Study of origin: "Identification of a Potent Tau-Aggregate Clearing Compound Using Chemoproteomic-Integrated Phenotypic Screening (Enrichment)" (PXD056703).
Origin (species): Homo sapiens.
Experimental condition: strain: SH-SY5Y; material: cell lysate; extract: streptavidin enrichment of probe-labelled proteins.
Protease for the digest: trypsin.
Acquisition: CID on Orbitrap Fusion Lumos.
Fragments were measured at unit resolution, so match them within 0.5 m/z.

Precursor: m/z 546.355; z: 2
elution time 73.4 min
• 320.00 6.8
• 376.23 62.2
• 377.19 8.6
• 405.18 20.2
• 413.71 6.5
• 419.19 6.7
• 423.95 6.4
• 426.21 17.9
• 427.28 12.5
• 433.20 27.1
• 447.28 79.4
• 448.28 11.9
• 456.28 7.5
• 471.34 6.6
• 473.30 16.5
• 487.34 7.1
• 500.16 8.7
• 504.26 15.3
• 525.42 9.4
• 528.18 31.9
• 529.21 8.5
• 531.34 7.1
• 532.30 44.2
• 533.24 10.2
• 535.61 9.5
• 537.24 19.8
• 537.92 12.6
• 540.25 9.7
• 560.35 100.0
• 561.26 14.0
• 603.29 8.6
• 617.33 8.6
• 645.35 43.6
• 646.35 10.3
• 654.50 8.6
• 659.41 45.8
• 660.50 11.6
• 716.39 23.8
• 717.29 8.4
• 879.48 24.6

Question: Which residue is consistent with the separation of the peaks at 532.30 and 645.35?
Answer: Delta = 113.05; match: leucine or isoleucine (L/I) (residue mass 113.08).

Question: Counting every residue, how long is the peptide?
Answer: The peptide has 8 residues.

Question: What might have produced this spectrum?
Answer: IVGYVLAK[TMT6plex], probability 99%

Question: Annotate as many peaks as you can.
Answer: 376.23 (y1); 447.28 (y2); 560.35 (y3); 659.41 (y4); 879.48 (y6); 433.20 (b4); 532.30 (b5); 645.35 (b6); 716.39 (b7); 405.18 (a4); 504.26 (a5); 617.33 (a6); 537.24 (p-H2O++); 377.19 (y1 13C); 448.28 (y2 13C); 533.24 (b5 13C); 561.26 (y3 13C); 646.35 (b6 13C); 660.50 (y4 13C); 717.29 (b7 13C)